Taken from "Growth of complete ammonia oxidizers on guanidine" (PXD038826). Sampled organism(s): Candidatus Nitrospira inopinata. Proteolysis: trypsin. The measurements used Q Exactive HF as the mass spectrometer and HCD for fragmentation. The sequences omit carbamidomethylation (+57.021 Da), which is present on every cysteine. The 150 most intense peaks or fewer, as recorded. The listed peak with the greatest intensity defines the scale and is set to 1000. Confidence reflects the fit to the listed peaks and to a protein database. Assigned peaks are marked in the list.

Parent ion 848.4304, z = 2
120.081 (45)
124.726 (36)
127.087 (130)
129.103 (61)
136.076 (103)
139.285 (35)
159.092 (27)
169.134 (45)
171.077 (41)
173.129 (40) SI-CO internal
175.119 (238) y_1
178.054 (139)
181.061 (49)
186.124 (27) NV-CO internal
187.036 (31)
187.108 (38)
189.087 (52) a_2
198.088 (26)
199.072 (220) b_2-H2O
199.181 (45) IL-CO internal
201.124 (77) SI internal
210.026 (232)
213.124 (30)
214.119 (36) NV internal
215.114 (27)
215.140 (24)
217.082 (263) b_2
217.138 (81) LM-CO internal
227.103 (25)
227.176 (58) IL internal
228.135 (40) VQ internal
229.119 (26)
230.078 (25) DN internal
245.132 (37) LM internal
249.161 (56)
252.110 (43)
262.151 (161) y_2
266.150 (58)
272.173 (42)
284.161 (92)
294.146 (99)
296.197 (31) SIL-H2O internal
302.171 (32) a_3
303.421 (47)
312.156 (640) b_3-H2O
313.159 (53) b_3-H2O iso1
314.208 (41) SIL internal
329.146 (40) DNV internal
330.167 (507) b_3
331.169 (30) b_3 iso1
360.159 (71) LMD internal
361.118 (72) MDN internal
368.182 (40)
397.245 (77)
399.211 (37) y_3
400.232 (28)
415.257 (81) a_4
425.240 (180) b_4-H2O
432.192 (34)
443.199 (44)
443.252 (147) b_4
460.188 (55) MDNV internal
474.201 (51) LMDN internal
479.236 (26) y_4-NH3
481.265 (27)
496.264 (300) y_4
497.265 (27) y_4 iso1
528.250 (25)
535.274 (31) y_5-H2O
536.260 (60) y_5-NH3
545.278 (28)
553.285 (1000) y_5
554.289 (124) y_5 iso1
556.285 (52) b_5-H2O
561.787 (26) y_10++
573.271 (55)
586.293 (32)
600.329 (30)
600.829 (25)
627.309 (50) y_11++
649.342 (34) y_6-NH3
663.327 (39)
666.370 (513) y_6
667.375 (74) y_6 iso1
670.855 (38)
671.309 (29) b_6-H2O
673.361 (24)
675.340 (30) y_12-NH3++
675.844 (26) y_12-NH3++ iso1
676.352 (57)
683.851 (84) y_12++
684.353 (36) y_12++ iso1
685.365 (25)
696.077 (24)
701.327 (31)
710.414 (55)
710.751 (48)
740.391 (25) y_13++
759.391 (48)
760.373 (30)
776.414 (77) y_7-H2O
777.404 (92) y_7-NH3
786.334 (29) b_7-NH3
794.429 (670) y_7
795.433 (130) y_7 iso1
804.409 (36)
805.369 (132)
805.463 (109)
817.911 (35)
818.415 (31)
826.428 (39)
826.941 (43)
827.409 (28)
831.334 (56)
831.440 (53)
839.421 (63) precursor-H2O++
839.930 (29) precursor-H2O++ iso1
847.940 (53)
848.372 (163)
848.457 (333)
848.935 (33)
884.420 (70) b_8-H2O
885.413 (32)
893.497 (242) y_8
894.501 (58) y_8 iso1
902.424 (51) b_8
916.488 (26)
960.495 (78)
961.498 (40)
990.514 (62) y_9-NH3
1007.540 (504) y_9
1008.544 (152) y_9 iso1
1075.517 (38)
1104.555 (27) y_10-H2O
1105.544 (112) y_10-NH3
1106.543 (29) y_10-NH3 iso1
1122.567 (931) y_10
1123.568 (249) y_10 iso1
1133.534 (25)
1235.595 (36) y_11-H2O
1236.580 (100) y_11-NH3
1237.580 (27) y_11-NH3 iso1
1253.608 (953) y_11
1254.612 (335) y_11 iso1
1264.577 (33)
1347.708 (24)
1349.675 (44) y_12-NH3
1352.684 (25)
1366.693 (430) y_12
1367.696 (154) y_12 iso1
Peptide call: ESILMDNVQIGPHSR
Confidence in the match: secure, 99%
Monoisotopic mass: 1694.8410 Da; Intensity explained: 75%; Observed mass: 1694.846 Da